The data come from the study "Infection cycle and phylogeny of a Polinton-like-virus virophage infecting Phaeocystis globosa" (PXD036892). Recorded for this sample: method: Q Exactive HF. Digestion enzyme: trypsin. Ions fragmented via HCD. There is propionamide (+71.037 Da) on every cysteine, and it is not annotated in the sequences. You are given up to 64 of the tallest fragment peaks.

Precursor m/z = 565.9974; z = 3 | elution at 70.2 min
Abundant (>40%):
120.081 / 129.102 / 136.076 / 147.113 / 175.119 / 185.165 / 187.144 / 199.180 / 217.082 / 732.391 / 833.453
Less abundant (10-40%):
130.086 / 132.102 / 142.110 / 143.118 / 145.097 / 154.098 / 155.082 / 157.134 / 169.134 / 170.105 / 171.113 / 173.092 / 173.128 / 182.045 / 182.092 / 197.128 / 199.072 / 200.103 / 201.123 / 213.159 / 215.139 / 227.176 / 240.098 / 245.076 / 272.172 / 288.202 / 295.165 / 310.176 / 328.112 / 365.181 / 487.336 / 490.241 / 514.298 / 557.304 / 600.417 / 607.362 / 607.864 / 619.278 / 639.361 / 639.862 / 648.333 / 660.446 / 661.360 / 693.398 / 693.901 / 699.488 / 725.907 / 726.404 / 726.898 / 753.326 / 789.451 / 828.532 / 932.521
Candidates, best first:
  LLQQQQEEVLALRK	0.90
Mods: none | Calculated mass: 1694.9679 Da | Share of listed intensity explained: 21% | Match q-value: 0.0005 | Protein: Uncharacterized protein (PANT1444_LOCUS17961, A0A7S0NC12)
Peak labels: y1-H2O 129.102, y1-NH3 130.086, y1 147.113, a2 199.180, b2 227.176, y4 487.336, y5 600.417, y6 699.488, y12-H2O++ 726.404, y12-NH3++ 726.898, y7 828.532